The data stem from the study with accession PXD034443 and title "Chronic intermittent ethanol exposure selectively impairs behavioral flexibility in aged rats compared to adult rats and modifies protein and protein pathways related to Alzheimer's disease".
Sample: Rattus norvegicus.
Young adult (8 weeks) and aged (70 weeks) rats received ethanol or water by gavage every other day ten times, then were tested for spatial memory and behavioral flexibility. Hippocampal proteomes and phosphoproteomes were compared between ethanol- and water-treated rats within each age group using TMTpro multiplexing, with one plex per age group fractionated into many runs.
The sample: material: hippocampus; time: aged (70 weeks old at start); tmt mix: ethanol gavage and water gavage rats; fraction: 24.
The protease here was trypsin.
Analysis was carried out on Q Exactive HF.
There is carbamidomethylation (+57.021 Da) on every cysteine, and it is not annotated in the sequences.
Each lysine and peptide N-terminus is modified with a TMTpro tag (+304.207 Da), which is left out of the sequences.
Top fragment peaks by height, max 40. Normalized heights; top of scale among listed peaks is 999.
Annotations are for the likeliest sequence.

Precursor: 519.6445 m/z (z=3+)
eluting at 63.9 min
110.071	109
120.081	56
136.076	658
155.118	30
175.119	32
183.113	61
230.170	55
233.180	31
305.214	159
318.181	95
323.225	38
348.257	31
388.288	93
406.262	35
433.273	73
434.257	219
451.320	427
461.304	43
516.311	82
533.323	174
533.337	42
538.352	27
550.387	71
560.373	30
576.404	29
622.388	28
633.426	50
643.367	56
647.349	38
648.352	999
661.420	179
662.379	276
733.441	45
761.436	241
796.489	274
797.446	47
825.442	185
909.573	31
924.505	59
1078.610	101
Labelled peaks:
136.076: immonium Y
155.118: int. T[Dehydrated]V-CO
183.113: int. T[Dehydrated]V
305.214: whole tag
406.262: a1
434.257: b1
451.320: y1
533.323: b2
550.387: y2
633.426: y3
648.352: b3
733.441: a4
761.436: b4
796.489: y4
909.573: y5
924.505: b5
Possible peptides:
* EVDIYT[Dehydrated]VK (90%)
Molecular formula: C60[13C]14H119N11[15N]4O20 | Error: +0.6 ppm | Bond coverage: 7 of 7 | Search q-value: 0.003 | Precursor neutral mass: 1555.912 Da